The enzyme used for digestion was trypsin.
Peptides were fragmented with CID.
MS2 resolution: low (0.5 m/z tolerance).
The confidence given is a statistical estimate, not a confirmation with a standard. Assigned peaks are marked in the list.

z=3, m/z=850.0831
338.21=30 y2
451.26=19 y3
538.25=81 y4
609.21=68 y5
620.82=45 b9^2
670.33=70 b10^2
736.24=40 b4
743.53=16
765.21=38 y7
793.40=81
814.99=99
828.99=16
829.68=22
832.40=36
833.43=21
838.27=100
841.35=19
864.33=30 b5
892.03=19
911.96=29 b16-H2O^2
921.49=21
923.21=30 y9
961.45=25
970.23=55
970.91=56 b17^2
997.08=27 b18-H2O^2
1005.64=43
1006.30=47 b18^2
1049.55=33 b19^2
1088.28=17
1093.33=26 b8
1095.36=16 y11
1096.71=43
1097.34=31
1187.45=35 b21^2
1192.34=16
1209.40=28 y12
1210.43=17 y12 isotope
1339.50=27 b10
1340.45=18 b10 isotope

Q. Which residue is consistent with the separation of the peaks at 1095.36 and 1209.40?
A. Measured gap 114.04 versus residue mass 114.04: a match to asparagine (N).

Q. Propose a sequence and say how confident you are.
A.
#1 [TMT6plex]-DFMIQGGDFVNGDGTGVASIYR: confident, 99%

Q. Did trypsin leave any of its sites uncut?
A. Count: 0.

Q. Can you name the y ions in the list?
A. y2, y3, y4, y5, y7, y9, y11 and y12.

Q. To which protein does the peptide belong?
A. Peptidyl-prolyl cis-trans isomerase H (Ppih, Q9D868), residues 71 to 92 (not unique: other genes encoding it, 3).

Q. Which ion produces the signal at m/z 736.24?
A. That peak, m/z 736.24, is b4: the first 4 residues (DFMI), charge 1+.